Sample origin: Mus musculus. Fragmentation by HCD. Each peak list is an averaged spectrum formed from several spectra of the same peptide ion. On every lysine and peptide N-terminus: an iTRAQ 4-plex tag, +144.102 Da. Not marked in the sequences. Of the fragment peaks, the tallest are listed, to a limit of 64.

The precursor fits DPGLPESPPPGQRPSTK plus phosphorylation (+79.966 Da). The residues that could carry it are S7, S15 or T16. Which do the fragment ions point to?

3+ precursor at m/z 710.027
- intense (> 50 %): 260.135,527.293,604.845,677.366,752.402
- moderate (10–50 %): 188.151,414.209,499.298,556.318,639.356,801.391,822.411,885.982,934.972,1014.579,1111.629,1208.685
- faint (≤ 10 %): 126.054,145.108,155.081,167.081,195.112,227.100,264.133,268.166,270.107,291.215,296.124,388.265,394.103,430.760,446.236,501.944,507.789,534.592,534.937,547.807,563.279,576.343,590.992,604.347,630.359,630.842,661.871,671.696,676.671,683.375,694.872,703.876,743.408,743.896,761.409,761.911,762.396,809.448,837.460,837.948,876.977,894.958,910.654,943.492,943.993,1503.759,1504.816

Judged by y9++ at 556.318, y10++ at 604.845 and y8 at 1014.579, the fit is to S7 and not to S15. For y9++ at 556.318, y10++ at 604.845 and y8 at 1014.579, S7 gives a match and placement on T16 gives none. The site turns out to be S7: DPGLPES[Phospho]PPPGQRPSTK.

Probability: 0.99
Marked peaks: whole tag = 145.11 | PG internal = 155.08 | PP internal = 195.11 | PE internal = 227.10 | b1 = 260.14 | PGL internal = 268.17 | y1 = 291.22 | PES[Phospho] internal = 394.10 | b3 = 414.21 | y6++ = 430.76 | a4 = 499.30 | y8++ = 507.79 | b4 = 527.29 | y9-NH3++ = 547.81 | y9++ = 556.32 | y4 = 576.34 | y10++ = 604.85 | y11-H3PO4++ = 639.36 | precursor-H3PO4+++ = 677.37 | y12-H3PO4++ = 703.88 | y13-H3PO4++ = 752.40 | y13++ = 801.39 | b7-H3PO4 = 822.41 | y15-H3PO4++ = 837.46 | y15-H3PO4++ isotope = 837.95 | y16-H3PO4++ = 885.98 | y16++ = 934.97 | y8 = 1014.58 | y9 = 1111.63 | y10 = 1208.69